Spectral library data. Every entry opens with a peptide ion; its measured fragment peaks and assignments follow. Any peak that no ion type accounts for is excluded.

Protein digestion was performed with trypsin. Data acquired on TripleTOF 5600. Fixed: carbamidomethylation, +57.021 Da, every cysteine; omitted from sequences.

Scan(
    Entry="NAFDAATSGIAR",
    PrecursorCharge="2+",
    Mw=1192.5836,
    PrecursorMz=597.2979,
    mzs=[120.081,158.092,186.087,263.103,316.128,333.156,334.140,416.259,448.179,503.299,588.290,604.340,675.376,746.421,861.437,990.504,1008.516],
    intensities=[32,20,20,7,7,22,26,10,21,27,10,30,42,52,100,10,70],
    annotation=["imm F","a2","b2","FD internal","b3-NH3","b3","AFD internal","y4","b4","y5","precursor-H2O++","y6","y7","y8","y9","y10-H2O","y10"]
)
Probability: 0.99

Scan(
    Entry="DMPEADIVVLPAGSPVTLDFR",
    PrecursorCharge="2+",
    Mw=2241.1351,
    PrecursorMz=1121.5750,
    mzs=[322.187,413.163,437.214,544.214,659.236,754.302,772.322,847.470,871.388,970.456,991.515,998.534,1055.543,1083.534,1112.585,1141.602,1159.611,1251.624,1254.672,1272.697,1371.762,1470.830,1583.906,1698.948,1805.922,2242.144],
    intensities=[4,6,2,2,2,1,10,4,11,25,4,3,3,37,1,1,100,1,1,33,14,13,1,2,1,96],
    annotation=["y2","PEAD internal","y3","b5","b6","b7-H2O","b7","y7","b8","b9","y9","y19++","y20-NH3++","b10","precursor-H2O++","y11-H2O","y11","b12","y12-H2O","y12","y13","y14","y15","y16","b18","precursor"]
)
Probability: 0.99

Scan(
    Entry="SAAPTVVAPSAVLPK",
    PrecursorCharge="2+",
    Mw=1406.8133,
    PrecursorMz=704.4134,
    mzs=[201.122,244.165,256.127,468.283,509.263,589.863,625.386,697.379,711.442,782.474,881.539,980.622,1081.649,1178.716],
    intensities=[9,17,13,35,22,100,17,17,78,61,76,26,34,48],
    annotation=["TV internal","y2","APS internal","PTVVA internal","b6-H2O","y12++","y13++","b8","y7","y8","y9","y10","y11","y12"]
)
Probability: 0.99

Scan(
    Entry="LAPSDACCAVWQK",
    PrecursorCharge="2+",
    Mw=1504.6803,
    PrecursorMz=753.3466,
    mzs=[129.103,130.085,147.112,159.090,257.161,258.149,275.167,282.107,300.117,315.145,371.152,392.105,461.254,484.234,491.171,555.271,560.309,631.347,691.213,791.381,951.416,1022.449,1045.431,1137.485,1206.475,1224.509,1321.568,1359.594,1505.683],
    intensities=[4,3,6,2,2,8,7,3,14,5,6,3,21,2,5,4,5,4,3,8,18,13,5,11,2,18,100,3,100],
    annotation=["y1-H2O","y1-NH3","y1","imm W","y2-H2O","y2-NH3","y2","PSD-H2O internal","PSD internal","WQ internal","APSD internal","ACC internal","y3","b5","CCAV internal","b6","y4","y5","PSDACC internal","y6","y7","y8","b10","y9","y10-H2O","y10","y11","b12","precursor"]
)
Probability: 0.99